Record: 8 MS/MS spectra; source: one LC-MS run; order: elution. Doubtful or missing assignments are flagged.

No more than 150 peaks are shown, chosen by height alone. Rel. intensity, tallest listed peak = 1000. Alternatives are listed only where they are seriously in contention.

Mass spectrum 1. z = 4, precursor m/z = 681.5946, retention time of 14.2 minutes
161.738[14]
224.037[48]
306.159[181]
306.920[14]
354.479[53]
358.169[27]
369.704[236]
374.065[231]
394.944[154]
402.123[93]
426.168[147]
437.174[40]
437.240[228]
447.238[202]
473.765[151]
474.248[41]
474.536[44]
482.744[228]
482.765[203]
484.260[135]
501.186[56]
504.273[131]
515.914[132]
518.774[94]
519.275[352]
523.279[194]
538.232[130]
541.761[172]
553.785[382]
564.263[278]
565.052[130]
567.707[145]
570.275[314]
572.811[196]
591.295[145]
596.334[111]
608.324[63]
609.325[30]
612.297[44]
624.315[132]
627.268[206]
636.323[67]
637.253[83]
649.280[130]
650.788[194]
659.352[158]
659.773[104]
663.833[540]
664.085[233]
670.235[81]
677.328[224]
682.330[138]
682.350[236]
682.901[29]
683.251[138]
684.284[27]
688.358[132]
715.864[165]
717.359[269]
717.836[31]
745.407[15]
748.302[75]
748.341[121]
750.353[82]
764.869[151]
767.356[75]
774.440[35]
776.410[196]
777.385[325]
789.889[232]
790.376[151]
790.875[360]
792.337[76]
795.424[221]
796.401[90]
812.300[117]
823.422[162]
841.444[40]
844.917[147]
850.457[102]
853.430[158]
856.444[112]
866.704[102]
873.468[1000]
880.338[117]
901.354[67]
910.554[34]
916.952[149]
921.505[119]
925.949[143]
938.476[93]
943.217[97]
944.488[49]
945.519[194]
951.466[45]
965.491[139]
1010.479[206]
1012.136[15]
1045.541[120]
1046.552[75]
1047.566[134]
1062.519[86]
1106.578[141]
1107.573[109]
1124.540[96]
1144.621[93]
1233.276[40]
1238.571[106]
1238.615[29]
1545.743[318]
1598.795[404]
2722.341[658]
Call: APGGGQRPTAAAAANGGN[+0.9840]GVTAPAPHPAQR with an M+2 precursor [0.70] or APGGGQRPTAAAAAN[+0.9840]GGNGVTAPAPHPAQR with an M+2 precursor [0.15]
Identified fragments (top candidate): 437.240 [y8++], 447.238 [b10++], 482.744 [b11++], 523.279 [y10++], 553.785 [b13++], 572.811 [y11++], 591.295 [y5-NH3+], 608.324 [y5+], 609.325 [y5+ M+1], 624.315 [b7+], 688.358 [y6-NH3+], 715.864 [y15++], 776.410 [y7+], 856.444 [y8-NH3+], 873.468 [y8+], 944.488 [y9+], 1045.541 [y10+], 1046.552 [y10+ M+1], 1106.578 [b13+], 1107.573 [b13+ M+1], 1144.621 [y11+], 1598.795 [y17-NH3+]

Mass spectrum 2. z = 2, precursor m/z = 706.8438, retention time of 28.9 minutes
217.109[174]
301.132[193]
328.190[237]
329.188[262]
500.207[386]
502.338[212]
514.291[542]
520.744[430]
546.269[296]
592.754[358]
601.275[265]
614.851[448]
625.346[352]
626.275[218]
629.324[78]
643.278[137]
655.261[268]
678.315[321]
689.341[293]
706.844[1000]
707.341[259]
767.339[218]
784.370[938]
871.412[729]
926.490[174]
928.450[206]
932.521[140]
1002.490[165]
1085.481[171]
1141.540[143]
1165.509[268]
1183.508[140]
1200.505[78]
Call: VLDDVSTHYHNL [0.55]
Identified fragments: 328.190 [b3+], 546.269 [y4+], 629.324 [b6+], 706.844 [precursor++], 707.341 [precursor++ M+1], 767.339 [y6-NH3+], 784.370 [y6+], 871.412 [y7+], 1085.481 [y9+], 1183.508 [y10-NH3+], 1200.505 [y10+]

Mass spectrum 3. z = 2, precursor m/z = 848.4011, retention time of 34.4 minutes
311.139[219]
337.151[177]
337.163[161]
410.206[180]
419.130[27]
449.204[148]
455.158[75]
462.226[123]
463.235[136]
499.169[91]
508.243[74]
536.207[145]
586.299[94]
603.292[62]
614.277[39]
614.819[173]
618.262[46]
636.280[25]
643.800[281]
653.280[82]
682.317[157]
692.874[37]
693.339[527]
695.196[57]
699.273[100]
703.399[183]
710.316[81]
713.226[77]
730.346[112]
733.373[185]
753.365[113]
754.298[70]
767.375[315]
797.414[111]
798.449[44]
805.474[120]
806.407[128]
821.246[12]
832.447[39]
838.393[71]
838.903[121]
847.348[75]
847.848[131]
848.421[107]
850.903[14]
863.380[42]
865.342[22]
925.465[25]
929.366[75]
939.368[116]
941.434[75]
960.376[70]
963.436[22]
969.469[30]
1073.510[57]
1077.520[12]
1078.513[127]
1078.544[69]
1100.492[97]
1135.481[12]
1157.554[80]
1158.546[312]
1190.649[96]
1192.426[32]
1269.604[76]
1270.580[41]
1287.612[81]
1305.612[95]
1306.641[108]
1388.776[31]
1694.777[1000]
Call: YFVEGDH[+15.9949]VVTAEASR [0.50]
Identified fragments: 311.139 [b2+], 410.206 [b3+], 462.226 [y4+], 643.800 [y12++], 682.317 [b12++], 693.339 [y13++], 733.373 [y7+], 832.447 [y8+], 963.436 [b8+], 1157.554 [y11+]

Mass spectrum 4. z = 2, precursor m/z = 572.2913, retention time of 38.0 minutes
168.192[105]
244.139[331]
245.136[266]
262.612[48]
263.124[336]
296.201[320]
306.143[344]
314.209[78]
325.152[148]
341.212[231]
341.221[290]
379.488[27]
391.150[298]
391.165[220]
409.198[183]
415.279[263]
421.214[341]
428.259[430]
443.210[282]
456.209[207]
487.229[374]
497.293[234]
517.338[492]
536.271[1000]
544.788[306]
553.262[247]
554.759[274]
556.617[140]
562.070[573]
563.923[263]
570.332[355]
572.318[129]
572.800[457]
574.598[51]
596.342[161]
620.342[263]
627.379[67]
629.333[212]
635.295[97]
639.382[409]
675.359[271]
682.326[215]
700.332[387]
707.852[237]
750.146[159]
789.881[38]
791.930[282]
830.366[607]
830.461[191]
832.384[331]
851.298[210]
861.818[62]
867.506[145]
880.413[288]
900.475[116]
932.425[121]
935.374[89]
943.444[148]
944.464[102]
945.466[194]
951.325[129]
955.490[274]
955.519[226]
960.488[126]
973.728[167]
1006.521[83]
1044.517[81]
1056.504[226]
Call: VTIMYP[+15.9949]FEK [0.35]
Identified fragments: 296.201 [b3-H2O+], 314.209 [b3+], 536.271 [y4+], 830.366 [y6+], 943.444 [y7+], 1044.517 [y8+]

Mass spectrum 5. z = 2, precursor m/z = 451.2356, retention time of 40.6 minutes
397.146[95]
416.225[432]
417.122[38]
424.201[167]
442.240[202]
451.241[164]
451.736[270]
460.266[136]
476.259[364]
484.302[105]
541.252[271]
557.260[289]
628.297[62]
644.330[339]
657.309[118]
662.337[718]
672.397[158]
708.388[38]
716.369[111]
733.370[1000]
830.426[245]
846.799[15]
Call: APAWW[+15.9949]VR [0.55] or APAW[+15.9949]WVR [0.15]
Positional isomers that this scan does not fully resolve.
Identified fragments (top candidate): 476.259 [y3+], 644.330 [y4-H2O+], 662.337 [y4+], 733.370 [y5+], 830.426 [y6+]

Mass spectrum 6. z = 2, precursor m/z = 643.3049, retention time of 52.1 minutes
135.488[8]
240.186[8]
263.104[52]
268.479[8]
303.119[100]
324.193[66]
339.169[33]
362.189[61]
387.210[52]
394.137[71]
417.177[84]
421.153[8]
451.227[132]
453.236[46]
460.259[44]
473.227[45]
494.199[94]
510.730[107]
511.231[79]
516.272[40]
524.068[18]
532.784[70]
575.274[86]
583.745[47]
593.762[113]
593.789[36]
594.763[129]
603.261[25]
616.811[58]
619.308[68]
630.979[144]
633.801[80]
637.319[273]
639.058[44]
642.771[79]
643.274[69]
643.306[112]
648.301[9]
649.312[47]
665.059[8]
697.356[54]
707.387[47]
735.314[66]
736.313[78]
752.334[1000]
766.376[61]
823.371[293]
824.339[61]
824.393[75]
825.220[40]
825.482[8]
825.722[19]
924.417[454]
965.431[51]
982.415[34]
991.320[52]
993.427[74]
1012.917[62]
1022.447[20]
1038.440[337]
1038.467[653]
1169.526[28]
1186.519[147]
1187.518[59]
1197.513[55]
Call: VFNTAN[+0.9840]WFER with an M+1 precursor [0.85]
PTMs: deamidation on N6 | Backbone bonds with an ion: 6 of 9
Identified fragments: 451.227 [y3+], 510.730 [y8-H2O++], 511.231 [y8-H2O++ M+1], 633.801 [precursor-H2O++], 648.301 [b6+], 735.314 [y5-NH3+], 736.313 [y5-NH3+ M+1], 752.334 [y5+], 823.371 [y6+], 924.417 [y7+], 1038.467 [y8+]

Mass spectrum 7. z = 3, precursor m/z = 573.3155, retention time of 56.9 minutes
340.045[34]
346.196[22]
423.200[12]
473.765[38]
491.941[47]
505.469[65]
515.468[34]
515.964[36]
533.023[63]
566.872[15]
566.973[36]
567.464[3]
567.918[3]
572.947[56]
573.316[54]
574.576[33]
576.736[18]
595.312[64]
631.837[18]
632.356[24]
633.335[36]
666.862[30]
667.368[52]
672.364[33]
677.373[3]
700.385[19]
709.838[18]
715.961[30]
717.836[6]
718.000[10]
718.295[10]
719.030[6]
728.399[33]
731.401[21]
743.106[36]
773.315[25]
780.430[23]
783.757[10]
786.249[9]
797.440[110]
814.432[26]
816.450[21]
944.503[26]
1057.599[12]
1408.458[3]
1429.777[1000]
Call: SSLPAGFLFPYRHPK with an M+1 precursor [0.90]
PTMs: none | Backbone bonds with an ion: 6 of 14 | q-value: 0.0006
Identified fragments: 566.973 [precursor-H2O+++], 633.335 [internal PAGFLF], 666.862 [y11++], 667.368 [y11++ M+1], 700.385 [y5+], 780.430 [y6-NH3+], 797.440 [y6+], 944.503 [y7+], 1057.599 [y8+], 1429.777 [y12+]

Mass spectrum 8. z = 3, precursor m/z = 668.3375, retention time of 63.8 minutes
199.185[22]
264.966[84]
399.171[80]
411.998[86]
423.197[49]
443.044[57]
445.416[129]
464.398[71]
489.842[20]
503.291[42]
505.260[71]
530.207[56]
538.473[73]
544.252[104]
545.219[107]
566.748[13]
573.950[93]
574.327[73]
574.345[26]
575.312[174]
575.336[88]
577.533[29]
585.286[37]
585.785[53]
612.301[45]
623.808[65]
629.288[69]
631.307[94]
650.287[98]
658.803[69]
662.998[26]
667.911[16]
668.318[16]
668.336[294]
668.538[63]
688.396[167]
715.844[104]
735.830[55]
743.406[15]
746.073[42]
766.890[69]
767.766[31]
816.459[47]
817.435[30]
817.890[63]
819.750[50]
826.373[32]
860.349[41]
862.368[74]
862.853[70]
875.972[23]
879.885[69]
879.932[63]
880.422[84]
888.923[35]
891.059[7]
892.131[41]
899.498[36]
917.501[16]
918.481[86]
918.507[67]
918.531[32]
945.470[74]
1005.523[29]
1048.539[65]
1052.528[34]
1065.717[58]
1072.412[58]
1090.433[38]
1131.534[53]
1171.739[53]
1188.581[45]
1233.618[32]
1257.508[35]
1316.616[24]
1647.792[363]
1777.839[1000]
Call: LLEN[+0.9840]GDKWETEIATNLR [0.85]
PTMs: deamidation on N4 | Precursor error: -5.0 ppm | Backbone bonds with an ion: 9 of 16 | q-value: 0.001
Identified fragments: 503.291 [y4+], 574.327 [y5+], 585.286 [b10-H2O++], 585.785 [b10-H2O++ M+1], 650.287 [b11-NH3++], 658.803 [b11++], 668.336 [precursor+++], 766.890 [y13++], 816.459 [y7+], 879.932 [y15-H2O++], 880.422 [y15-NH3++], 888.923 [y15++], 899.498 [y8-H2O+], 917.501 [y8+], 945.470 [y16++], 1316.616 [b11+], 1647.792 [y14+]

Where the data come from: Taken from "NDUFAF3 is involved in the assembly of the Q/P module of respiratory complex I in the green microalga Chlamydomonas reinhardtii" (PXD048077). Source organism: Chlamydomonas reinhardtii. The study asks how mitochondrial complex I, including the ferredoxin bridge and carbonic anhydrase domain, is assembled in Chlamydomonas reinhardtii, focusing on the assembly factor NDUFAF3. Mitochondria from a strain with C-terminally 3xFLAG-tagged NDUFAF3 were used for anti-FLAG immunoprecipitations, compared with wild-type mitochondria. Protein G immunoprecipitations with or without TYKY antibodies were also run, and interacting proteins were identified by mass spectrometry. Purified mitochondria lysed in DDM/Triton buffer; FLAG or Protein G (anti-TYKY) immunoprecipitation; eluates reduced, alkylated, trypsin digested; nanoElute 2 on Aurora C18 column, 70 min gradient, TIMS-TOF Pro 2, DDA. Sample conditions: material: purified mitochondria; extract: immunoprecipitation eluate. Proteolysis: trypsin. Run on Q Exactive.